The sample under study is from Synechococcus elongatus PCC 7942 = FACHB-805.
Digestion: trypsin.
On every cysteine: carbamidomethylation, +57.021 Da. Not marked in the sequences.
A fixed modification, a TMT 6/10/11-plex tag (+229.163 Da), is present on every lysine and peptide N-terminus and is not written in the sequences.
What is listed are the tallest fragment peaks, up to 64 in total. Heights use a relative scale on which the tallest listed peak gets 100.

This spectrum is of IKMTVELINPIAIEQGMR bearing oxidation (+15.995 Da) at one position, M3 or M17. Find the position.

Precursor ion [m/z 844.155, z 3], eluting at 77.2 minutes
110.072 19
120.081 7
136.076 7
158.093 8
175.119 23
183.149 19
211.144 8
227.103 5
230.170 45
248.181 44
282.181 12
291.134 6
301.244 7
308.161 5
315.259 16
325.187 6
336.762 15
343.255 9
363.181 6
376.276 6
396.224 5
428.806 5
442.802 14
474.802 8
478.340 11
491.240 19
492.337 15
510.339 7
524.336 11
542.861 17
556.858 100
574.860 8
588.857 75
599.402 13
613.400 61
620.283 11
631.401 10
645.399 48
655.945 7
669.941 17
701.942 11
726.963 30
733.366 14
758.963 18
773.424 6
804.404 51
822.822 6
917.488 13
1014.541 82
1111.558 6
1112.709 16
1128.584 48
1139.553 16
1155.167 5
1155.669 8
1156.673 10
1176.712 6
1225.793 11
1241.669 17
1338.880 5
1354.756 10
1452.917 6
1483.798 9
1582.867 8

b6²⁺ at 588.857, y7 at 804.404 and y9 at 1014.541: consistent with M3, not with M17. The peptide is IKM[Oxidation]TVELINPIAIEQGMR, with the modification on M3.

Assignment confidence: 0.99
Annotated peaks: 158.093 (y1-NH3), 175.119 (y1), 183.149 (internal PI-CO), 211.144 (internal PI), 230.170 (intact tag), 282.181 (internal PIA), 315.259 (a1), 325.187 (internal INP), 343.255 (b1), 363.181 (y3), 396.224 (internal NPIA), 474.802 (b4²⁺), 491.240 (y4), 524.336 (b5²⁺), 588.857 (b6²⁺), 620.283 (y5), 645.399 (b7²⁺), 701.942 (b8²⁺), 733.366 (y6), 758.963 (b9²⁺), 804.404 (y7), 822.822 (precursor-CH4SO³⁺), 917.488 (y8), 1014.541 (y9), 1111.558 (y10-NH3), 1112.709 (b6-CH4SO), 1128.584 (y10), 1176.712 (b6), 1225.793 (b7-CH4SO), 1241.669 (y11), 1338.880 (b8-CH4SO), 1354.756 (y12), 1452.917 (b9-CH4SO), 1483.798 (y13), 1582.867 (y14)